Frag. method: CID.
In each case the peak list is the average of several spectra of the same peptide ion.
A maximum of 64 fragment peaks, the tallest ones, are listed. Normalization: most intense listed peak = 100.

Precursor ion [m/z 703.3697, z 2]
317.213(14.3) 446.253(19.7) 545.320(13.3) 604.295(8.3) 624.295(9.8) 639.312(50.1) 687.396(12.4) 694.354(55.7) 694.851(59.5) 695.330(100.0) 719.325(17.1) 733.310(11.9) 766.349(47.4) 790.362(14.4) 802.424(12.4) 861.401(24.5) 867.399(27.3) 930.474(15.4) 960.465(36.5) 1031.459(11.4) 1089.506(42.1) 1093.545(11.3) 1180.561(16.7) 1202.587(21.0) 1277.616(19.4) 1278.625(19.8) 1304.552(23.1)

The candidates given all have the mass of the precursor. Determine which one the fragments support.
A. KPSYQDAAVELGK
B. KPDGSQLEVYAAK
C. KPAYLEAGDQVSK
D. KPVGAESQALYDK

Chosen: A (KPSYQDAAVELGK). For the b and y ions, the match counts are 17 for A, 3 for B, 3 for C and 3 for D.

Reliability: 99%
Assigned peaks: 317.213 = y3+, 446.253 = y4+, 545.320 = y5+, 604.295 = b5+, 639.312 = y12++, 687.396 = y7+, 694.354 = parent-H2O++, 694.851 = parent-NH3++, 719.325 = b6+, 790.362 = b7+, 802.424 = y8+, 861.401 = b8+, 930.474 = y9+, 960.465 = b9+, 1089.506 = b10+, 1093.545 = y10+, 1180.561 = y11+, 1202.587 = b11+, 1277.616 = y12+, 1278.625 = y12+ 13C